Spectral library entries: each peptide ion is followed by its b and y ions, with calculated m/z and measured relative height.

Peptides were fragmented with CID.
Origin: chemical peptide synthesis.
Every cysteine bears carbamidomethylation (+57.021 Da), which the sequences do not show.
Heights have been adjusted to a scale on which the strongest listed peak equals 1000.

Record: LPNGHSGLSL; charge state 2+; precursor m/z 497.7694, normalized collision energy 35
<peaks>
[211.144,38] (b2)
[219.134,227] (y2)
[260.137,2] (b5(2+))
[303.653,2] (b6(2+))
[307.169,2] (y6(2+))
[325.187,10] (b3)
[332.164,67] (b7(2+))
[332.218,67] (y3)
[382.208,8] (b4)
[388.706,82] (b8(2+))
[389.239,82] (y4)
[392.701,26] (y8(2+))
[432.222,407] (b9(2+))
[441.227,1000] (y9(2+))
[476.271,72] (y5)
[519.267,81] (b5)
[606.299,38] (b6)
[613.330,13] (y6)
[663.321,85] (b7)
[670.352,35] (y7)
[776.405,354] (b8)
[784.395,141] (y8)
[863.437,104] (b9)
[881.448,99] (y9)
</peaks>

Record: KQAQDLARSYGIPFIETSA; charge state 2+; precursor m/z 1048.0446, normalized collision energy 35
<peaks>
[328.198,22] (b3)
[407.177,21] (y4)
[456.257,41] (b4)
[520.261,29] (y5)
[571.283,68] (b5)
[581.304,39] (b10(2+))
[666.357,84] (b12(2+))
[667.330,50] (y6)
[684.367,70] (b6)
[706.364,57] (y13(2+))
[755.405,62] (b7)
[764.383,409] (y7)
[788.418,180] (b14(2+))
[820.420,67] (y15(2+))
[844.960,337] (b15(2+))
[877.467,75] (y8)
[884.449,63] (y16(2+))
[909.481,353] (b16(2+))
[911.506,212] (b8)
[934.488,125] (y9)
[960.005,370] (b17(2+))
[998.538,116] (b9)
[1003.521,975] (b18(2+))
[1097.551,41] (y10)
[1161.601,99] (b10)
[1184.583,65] (y11)
[1218.623,53] (b11)
[1331.707,1000] (b12)
[1340.684,42] (y12)
[1411.722,41] (y13)
[1428.759,20] (b13)
[1524.806,70] (y14)
[1575.828,61] (b14)
[1639.833,18] (y15)
[1688.912,29] (b15)
[1767.891,7] (y16)
[1817.954,1] (b16)
[1838.928,60] (y17)
[1966.987,16] (y18)
</peaks>

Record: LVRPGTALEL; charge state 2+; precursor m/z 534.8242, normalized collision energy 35
<peaks>
[213.160,19] (b2)
[261.145,44] (y2)
[262.171,3] (b5(2+))
[348.214,9] (b7(2+))
[369.261,198] (b3)
[374.229,19] (y3)
[404.756,115] (b8(2+))
[428.748,3] (y8(2+))
[445.266,12] (y4)
[466.314,1] (b4)
[469.277,1000] (b9(2+))
[478.282,8] (y9(2+))
[523.335,4] (b5)
[546.313,1] (y5)
[603.335,1] (y6)
[624.383,34] (b6)
[695.420,71] (b7)
[700.388,182] (y7)
[808.504,257] (b8)
[856.489,65] (y8)
[937.547,91] (b9)
[955.557,4] (y9)
</peaks>

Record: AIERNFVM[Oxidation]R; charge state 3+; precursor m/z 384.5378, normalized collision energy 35
<peaks>
[161.581,1] (y2(2+))
[175.119,2] (y1)
[185.128,71] (b2)
[211.115,4] (y3(2+))
[235.640,1] (b4(2+))
[284.649,11] (y4(2+))
[292.661,4] (b5(2+))
[314.171,4] (b3)
[322.154,72] (y2)
[341.671,2] (y5(2+))
[366.195,29] (b6(2+))
[415.730,23] (b7(2+))
[419.721,28] (y6(2+))
[421.223,53] (y3)
[470.272,3] (b4)
[484.243,1000] (y7(2+))
[489.247,2] (b8(2+))
[540.785,40] (y8(2+))
[568.291,6] (y4)
[584.315,6] (b5)
[682.334,1] (y5)
[731.383,8] (b6)
[830.452,1] (b7)
</peaks>

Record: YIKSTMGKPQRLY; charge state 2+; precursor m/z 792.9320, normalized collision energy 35
<peaks>
[277.155,18] (b2)
[295.165,5] (y2)
[391.199,1] (b7(2+))
[402.740,4] (y6(2+))
[405.250,20] (b3)
[431.251,4] (y7(2+))
[451.266,42] (y3)
[455.247,4] (b8(2+))
[492.282,65] (b4)
[503.773,2] (b9(2+))
[547.295,20] (y9(2+))
[579.325,25] (y4)
[590.811,84] (y10(2+))
[593.329,69] (b5)
[645.853,129] (b11(2+))
[654.858,525] (y11(2+))
[676.378,1000] (y5)
[702.395,369] (b12(2+))
[711.400,191] (y12(2+))
[724.370,128] (b6)
[781.391,38] (b7)
[804.473,89] (y6)
[861.494,392] (y7)
[909.486,376] (b8)
[992.535,237] (y8)
[1006.539,13] (b9)
[1093.582,247] (y9)
[1134.598,29] (b10)
[1180.614,466] (y10)
[1290.699,7] (b11)
[1308.709,115] (y11)
[1403.783,1] (b12)
[1421.793,2] (y12)
</peaks>

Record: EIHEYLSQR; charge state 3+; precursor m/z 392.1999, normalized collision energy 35
<peaks>
[152.092,1] (y2(2+))
[175.119,66] (y1)
[195.608,45] (y3(2+))
[243.134,2] (b2)
[252.150,17] (y4(2+))
[255.121,1] (b4(2+))
[303.178,49] (y2)
[333.682,2] (y5(2+))
[380.193,1000] (b3)
[390.210,25] (y3)
[436.711,1] (b7(2+))
[466.733,6] (y7(2+))
[503.294,14] (y4)
[509.235,1] (b4)
[523.275,1] (y8(2+))
[672.299,4] (b5)
[785.383,2] (b6)
</peaks>

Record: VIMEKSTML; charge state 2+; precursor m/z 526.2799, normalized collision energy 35
<peaks>
[213.160,252] (b2)
[263.142,28] (y2)
[290.162,1] (y5(2+))
[301.173,1] (b5(2+))
[344.200,28] (b3)
[354.683,3] (y6(2+))
[364.190,6] (y3)
[395.212,8] (b7(2+))
[420.204,152] (y7(2+))
[451.222,50] (y4)
[460.733,74] (b8(2+))
[473.243,40] (b4)
[476.746,36] (y8(2+))
[579.317,51] (y5)
[601.338,18] (b5)
[688.370,11] (b6)
[708.360,157] (y6)
[789.417,45] (b7)
[839.400,1000] (y7)
[920.458,150] (b8)
[952.484,18] (y8)
</peaks>

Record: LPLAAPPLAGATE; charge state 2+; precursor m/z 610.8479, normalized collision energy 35
<peaks>
[211.144,242] (b2)
[249.108,184] (y2)
[320.145,18] (y3)
[324.228,92] (b3)
[377.167,62] (y4)
[395.265,105] (b4)
[448.204,179] (y5)
[466.302,727] (b5)
[658.341,60] (y7)
[660.408,62] (b7)
[755.393,1000] (y8)
[773.492,274] (b8)
[826.430,181] (y9)
[844.529,346] (b9)
[897.468,75] (y10)
[901.551,48] (b10)
[972.588,254] (b11)
[1010.552,30] (y11)
[1073.635,419] (b12)
[1107.604,72] (y12)
</peaks>

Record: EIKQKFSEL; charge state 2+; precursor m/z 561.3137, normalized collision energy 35
<peaks>
[243.134,133] (b2)
[261.145,40] (y2)
[312.174,4] (y5(2+))
[314.195,3] (b5(2+))
[348.177,57] (y3)
[371.229,27] (b3)
[376.203,4] (y6(2+))
[387.729,14] (b6(2+))
[431.245,59] (b7(2+))
[440.250,487] (y7(2+))
[495.245,107] (y4)
[495.766,222] (b8(2+))
[496.792,1000] (y8(2+))
[499.287,57] (b4)
[623.340,155] (y5)
[627.382,33] (b5)
[751.398,250] (y6)
[774.451,34] (b6)
[861.483,66] (b7)
[879.493,128] (y7)
[990.525,27] (b8)
[992.578,1] (y8)
</peaks>

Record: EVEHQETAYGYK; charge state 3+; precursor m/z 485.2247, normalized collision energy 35
<peaks>
[147.113,14] (y1)
[184.102,5] (y3(2+))
[229.118,12] (b2)
[248.114,5] (b4(2+))
[265.634,250] (y4(2+))
[301.153,126] (y5(2+))
[310.176,17] (y2)
[312.143,27] (b5(2+))
[351.676,232] (y6(2+))
[367.198,923] (y3)
[376.664,9] (b6(2+))
[416.198,32] (y7(2+))
[462.707,16] (b8(2+))
[495.220,5] (b4)
[530.261,1000] (y4)
[548.757,306] (y9(2+))
[572.749,18] (b10(2+))
[601.298,632] (y5)
[613.278,264] (y10(2+))
[623.278,22] (b5)
[702.346,456] (y6)
</peaks>

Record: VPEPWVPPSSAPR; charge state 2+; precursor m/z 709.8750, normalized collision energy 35
<peaks>
[197.128,1] (b2)
[272.172,75] (y2)
[307.666,15] (y6(2+))
[326.171,201] (b3)
[343.209,65] (y3)
[356.193,187] (y7(2+))
[423.224,51] (b4)
[430.241,57] (y4)
[498.767,23] (y9(2+))
[517.273,142] (y5)
[547.293,1000] (y10(2+))
[609.303,553] (b5)
[611.814,72] (y11(2+))
[614.326,209] (y6)
[660.341,301] (y12(2+))
[711.378,38] (y7)
[805.424,27] (b7)
[810.447,441] (y8)
[902.477,6] (b8)
[989.509,8] (b9)
[996.526,132] (y9)
[1076.541,92] (b10)
[1093.579,814] (y10)
[1147.578,36] (b11)
[1222.621,196] (y11)
[1244.631,11] (b12)
[1319.674,5] (y12)
</peaks>

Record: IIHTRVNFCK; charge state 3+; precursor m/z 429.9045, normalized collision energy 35
<peaks>
[147.113,6] (y1)
[227.175,114] (b2)
[233.145,6] (b4(2+))
[307.143,1] (y2)
[311.195,13] (b5(2+))
[334.165,2] (y5(2+))
[360.729,12] (b6(2+))
[364.234,79] (b3)
[412.216,46] (y6(2+))
[454.212,5] (y3)
[462.740,216] (y7(2+))
[465.282,4] (b4)
[491.285,9] (b8(2+))
[531.269,1000] (y8(2+))
[568.255,12] (y4)
[571.300,14] (b9(2+))
[587.811,157] (y9(2+))
[621.383,1] (b5)
[667.323,7] (y5)
[720.452,2] (b6)
[823.424,2] (y6)
[924.472,2] (y7)
[981.563,1] (b8)
</peaks>

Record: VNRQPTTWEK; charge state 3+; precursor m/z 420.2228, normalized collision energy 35
<peaks>
[147.113,110] (y1)
[214.119,67] (b2)
[231.621,14] (y3(2+))
[249.643,31] (b4(2+))
[276.155,42] (y2)
[282.145,26] (y4(2+))
[298.169,67] (b5(2+))
[332.669,23] (y5(2+))
[348.693,574] (b6(2+))
[370.220,64] (b3)
[381.195,641] (y6(2+))
[399.217,371] (b7(2+))
[445.224,20] (y7(2+))
[462.235,185] (y3)
[492.257,96] (b8(2+))
[498.278,269] (b4)
[523.275,524] (y8(2+))
[556.778,213] (b9(2+))
[563.282,705] (y4)
[580.296,1000] (y9(2+))
[595.331,37] (b5)
[664.330,100] (y5)
[696.379,13] (b6)
[761.383,113] (y6)
[797.426,3] (b7)
[983.506,4] (b8)
</peaks>

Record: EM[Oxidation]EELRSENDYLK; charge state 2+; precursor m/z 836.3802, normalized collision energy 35
<peaks>
[260.197,8] (y2)
[277.085,4] (b2)
[391.190,1] (y6(2+))
[402.681,1] (b6(2+))
[406.128,3] (b3)
[423.260,60] (y3)
[446.197,6] (b7(2+))
[512.757,1] (y8(2+))
[535.170,6] (b4)
[538.287,7] (y4)
[567.740,1] (b9(2+))
[569.299,7] (y9(2+))
[625.254,16] (b10(2+))
[633.820,18] (y10(2+))
[648.255,25] (b5)
[652.330,21] (y5)
[698.341,15] (y11(2+))
[706.785,12] (b11(2+))
[763.327,7] (b12(2+))
[781.373,5] (y6)
[804.356,1000] (b6)
[868.405,19] (y7)
[891.388,4] (b7)
[1020.430,15] (b8)
[1024.506,7] (y8)
[1134.473,6] (b9)
[1137.590,14] (y9)
[1249.500,68] (b10)
[1266.632,4] (y10)
[1395.675,9] (y11)
[1412.563,24] (b11)
[1525.647,27] (b12)
[1542.710,1] (y12)
</peaks>